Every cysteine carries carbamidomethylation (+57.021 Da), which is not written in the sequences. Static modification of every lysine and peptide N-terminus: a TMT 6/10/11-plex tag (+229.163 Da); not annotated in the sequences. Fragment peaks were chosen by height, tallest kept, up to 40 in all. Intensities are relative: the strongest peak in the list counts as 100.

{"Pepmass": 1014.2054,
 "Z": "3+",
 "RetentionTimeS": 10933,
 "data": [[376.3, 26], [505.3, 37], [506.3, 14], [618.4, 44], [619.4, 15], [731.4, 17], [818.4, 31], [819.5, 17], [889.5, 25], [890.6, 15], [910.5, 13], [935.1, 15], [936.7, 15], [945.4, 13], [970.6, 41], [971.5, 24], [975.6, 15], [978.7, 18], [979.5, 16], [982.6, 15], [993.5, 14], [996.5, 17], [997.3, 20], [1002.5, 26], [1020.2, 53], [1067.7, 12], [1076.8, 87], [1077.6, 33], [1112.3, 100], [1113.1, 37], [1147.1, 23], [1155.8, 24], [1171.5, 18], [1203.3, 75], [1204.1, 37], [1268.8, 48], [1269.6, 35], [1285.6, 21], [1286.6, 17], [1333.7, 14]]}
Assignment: MVYSTCSLNPIEDEAVIASLLEK (90%)
Chemical formula: C128[13C]8H224N28[15N]2O43S2 | Share of listed intensity explained: 68% | Backbone bonds with an ion: 11 of 22 | Protein: RNA cytosine C(5)-methyltransferase NSUN2 (NSUN2, Q08J23) | Location: 316-338 | Species: Homo sapiens | Residues the ladder does not order: M1-L8, P10-E14
Peaks accounted for: y_1 at 376.3 | y_2 at 505.3 | y_2 M+1 at 506.3 | y_3 at 618.4 | y_3 M+1 at 619.4 | y_4 at 731.4 | y_5 at 818.4 | y_5 M+1 at 819.5 | y_6 at 889.5 | y_6 M+1 at 890.6 | b_14^2 at 935.1 | b_15^2 at 970.6 | y_7 at 1002.5 | b_16^2 at 1020.2 | b_17-H2O^2 at 1067.7 | b_17^2 at 1076.8 | b_18^2 at 1112.3 | b_19^2 or y_9-NH3 at 1155.8 | b_8 at 1171.5 | b_20-H2O^2 at 1203.3 | b_21^2 at 1268.8 | b_9 at 1285.6 | b_9 M+1 at 1286.6

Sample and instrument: The sample was taken from Homo sapiens. Experimental condition: strain: OCI-AML3; material: cells. The digestion used trypsin. Fragmentation technique: CID. Low-resolution MS/MS; allow 0.5 m/z on fragment masses.